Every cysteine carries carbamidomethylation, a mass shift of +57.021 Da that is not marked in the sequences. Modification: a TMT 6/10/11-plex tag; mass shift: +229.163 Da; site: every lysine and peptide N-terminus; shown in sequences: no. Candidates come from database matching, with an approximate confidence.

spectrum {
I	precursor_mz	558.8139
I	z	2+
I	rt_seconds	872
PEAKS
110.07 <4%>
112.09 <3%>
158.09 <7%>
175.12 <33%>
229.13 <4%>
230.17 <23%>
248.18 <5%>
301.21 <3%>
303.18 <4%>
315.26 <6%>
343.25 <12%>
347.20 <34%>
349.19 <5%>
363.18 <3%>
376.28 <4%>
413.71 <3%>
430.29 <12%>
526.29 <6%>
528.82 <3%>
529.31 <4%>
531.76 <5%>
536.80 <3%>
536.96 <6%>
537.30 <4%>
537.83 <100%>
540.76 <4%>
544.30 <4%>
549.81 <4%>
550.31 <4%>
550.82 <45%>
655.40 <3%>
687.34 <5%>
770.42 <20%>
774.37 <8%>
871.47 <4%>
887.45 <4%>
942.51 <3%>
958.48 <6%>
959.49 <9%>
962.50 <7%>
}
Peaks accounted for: y3 347.20; y1 175.12; tag ion 230.17; b5 770.42; b2 430.29; b1 343.25; y7 774.37; y1-NH3 158.09; a1 315.26; y6 687.34; y2-NH3 229.13; parent-H2O++ isotope 550.31; parent-H2O++ 549.81; b6 871.47; immonium R-NH3 112.09; b4 655.40; b7 942.51
Possible sequences: {"LSPQDTAR": 0.99}
Elemental formula: C44[13C]4H82N13[15N]O16
Intensity explained: 44%
Order not fixed by the main ion series: P3-Q4

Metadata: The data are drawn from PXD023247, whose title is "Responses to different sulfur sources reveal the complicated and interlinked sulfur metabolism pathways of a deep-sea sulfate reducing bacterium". This one is from Oceanidesulfovibrio marinus. Sample details: run type: fraction series; strain: CS1; material: cells. Proteins were cut into peptides with trypsin. Fragment spectra were generated by HCD and measured on Q Exactive Plus.